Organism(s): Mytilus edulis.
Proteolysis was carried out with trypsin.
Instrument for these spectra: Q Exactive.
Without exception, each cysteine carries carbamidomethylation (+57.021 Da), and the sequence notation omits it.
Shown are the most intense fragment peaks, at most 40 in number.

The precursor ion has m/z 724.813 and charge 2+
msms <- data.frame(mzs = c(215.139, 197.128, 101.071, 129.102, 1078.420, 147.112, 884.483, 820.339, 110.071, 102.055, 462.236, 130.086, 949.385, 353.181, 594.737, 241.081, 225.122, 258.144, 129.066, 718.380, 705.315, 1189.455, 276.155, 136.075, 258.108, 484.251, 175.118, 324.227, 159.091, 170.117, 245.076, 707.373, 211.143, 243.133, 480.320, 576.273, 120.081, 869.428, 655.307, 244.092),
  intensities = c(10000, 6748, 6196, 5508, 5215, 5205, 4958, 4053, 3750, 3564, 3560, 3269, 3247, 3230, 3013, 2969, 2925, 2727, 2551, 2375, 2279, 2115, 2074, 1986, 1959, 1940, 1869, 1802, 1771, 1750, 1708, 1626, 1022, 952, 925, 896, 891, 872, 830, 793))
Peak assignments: y1 = 147.11; y2 = 276.16; y3 = 462.24; y4 = 576.27; y5 = 705.32; y6 = 820.34; y7 = 949.39; y8 = 1078.42; b2 = 243.13; y1-H2O = 129.10; y1-NH3 = 130.09; y2-H2O = 258.14; y9-NH3 = 1189.46; y9-H2O(2+) = 594.74; b2-H2O = 225.12; b3-H2O = 353.18; a1 = 102.06; a2 = 215.14; int EN = 244.09; int ED = 245.08; int QE = 258.11; imm Q = 101.07; imm W = 159.09
Matches:
* EIQEEDENWEK: 99%
Elemental formula: C61H89N15O26; Calculated mass: 1447.6103 Da; Explained intensity: 66%; Bond coverage: 9 of 10; Protein match: Vacuolar protein sorting-associated protein 35 (MEDL_10912, A0A8S3QNE7); Taxon: Mytilus edulis; Measured neutral mass: 1447.611 Da